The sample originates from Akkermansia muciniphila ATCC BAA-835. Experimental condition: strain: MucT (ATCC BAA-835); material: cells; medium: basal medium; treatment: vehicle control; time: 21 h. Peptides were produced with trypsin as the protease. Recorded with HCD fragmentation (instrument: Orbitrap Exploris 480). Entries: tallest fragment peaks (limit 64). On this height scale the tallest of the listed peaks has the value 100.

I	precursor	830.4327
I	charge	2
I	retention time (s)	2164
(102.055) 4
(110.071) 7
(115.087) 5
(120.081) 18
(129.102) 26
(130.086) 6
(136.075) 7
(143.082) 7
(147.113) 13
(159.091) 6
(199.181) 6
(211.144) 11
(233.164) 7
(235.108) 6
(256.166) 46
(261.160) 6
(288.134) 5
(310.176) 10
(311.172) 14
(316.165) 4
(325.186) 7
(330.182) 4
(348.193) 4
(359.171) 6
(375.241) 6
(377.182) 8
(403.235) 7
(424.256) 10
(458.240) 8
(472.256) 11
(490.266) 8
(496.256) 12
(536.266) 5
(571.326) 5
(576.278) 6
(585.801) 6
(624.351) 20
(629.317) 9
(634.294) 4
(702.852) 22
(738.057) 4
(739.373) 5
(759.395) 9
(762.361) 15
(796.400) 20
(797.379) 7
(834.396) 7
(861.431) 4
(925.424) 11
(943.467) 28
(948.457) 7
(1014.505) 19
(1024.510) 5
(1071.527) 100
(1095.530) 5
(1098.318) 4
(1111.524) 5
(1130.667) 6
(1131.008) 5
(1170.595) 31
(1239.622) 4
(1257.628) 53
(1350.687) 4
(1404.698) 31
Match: AAIFSVGAFGDKWYK
ID confidence: high
Formula: C81H114N18O20; Calculated monoisotopic mass: 1658.8457 Da; Precursor error: +3.1 ppm; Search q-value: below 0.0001; Protein: Alanine--glyoxylate transaminase (Amuc_0703, B2UQ05); Species: Akkermansia muciniphila; Neutral mass: 1658.851 Da
Peak identities: 1071.527 [y9], 1257.628 [y11], 256.166 [b3], 1170.595 [y10], 1404.698 [y12], 943.467 [y7], 129.102 [y1-H2O], 702.852 [y12(2+)], 624.351 [y4], 796.400 [y6], 1014.505 [y8], 120.081 [imm. F], 147.113 [y1], 496.256 [y3], 472.256 [b5-H2O], 310.176 [y2], 759.395 [y13(2+)], 629.317 [y11(2+)], 490.266 [b5], 403.235 [b4], 136.075 [imm. Y], 143.082 [b2], 233.164 [int IF-CO], 130.086 [y1-NH3], 585.801 [y10(2+)], 235.108 [int FS], 159.091 [imm. W], 375.241 [a4], 261.160 [int IF], 115.087 [a2], 536.266 [y9(2+)], 571.326 [b6-H2O], 739.373 [y5], 330.182 [int IFS-H2O], 348.193 [int IFS], 1350.687 [b13], 1239.622 [y11-H2O]